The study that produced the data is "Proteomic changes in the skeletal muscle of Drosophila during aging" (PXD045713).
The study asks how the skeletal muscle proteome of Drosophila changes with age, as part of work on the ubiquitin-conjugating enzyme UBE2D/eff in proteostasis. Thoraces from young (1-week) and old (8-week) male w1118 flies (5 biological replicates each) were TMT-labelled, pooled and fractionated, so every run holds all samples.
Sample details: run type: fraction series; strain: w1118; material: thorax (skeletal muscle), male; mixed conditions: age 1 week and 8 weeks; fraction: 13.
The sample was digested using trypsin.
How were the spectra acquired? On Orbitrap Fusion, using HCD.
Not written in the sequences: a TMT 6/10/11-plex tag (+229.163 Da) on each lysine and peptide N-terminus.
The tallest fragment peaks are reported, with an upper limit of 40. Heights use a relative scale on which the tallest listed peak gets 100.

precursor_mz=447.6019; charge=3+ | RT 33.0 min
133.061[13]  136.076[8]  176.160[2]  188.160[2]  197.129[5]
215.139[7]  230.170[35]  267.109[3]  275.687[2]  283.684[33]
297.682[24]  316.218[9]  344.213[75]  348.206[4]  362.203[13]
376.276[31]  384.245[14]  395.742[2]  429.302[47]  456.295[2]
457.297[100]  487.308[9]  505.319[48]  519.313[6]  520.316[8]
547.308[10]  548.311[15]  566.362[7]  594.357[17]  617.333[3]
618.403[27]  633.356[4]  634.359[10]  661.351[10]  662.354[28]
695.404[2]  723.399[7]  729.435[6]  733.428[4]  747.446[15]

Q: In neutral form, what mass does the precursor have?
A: The m/z less the proton mass (1.00728), all multiplied by 3, is 1339.784 Da.

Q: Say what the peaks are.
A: tag ion 230.170, internal-HE 267.109, b_3++ 297.682, a_1 316.218, b_1 344.213, b_4++ 362.203, y_1 376.276, a_2 429.302, b_2 457.297, y_2-H2O 487.308, y_2 505.319, a_3 566.362, b_3 594.357, y_3 618.403, a_4 695.404, b_4 723.399, y_4-H2O 729.435, y_4 747.446

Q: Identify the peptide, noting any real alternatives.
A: NIHEIEK
Match confidence: very strong

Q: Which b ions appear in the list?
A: b1, b2, b3 and b4.

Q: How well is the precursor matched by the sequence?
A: m/z calculated: 447.6028. Resulting error: -2.0 ppm.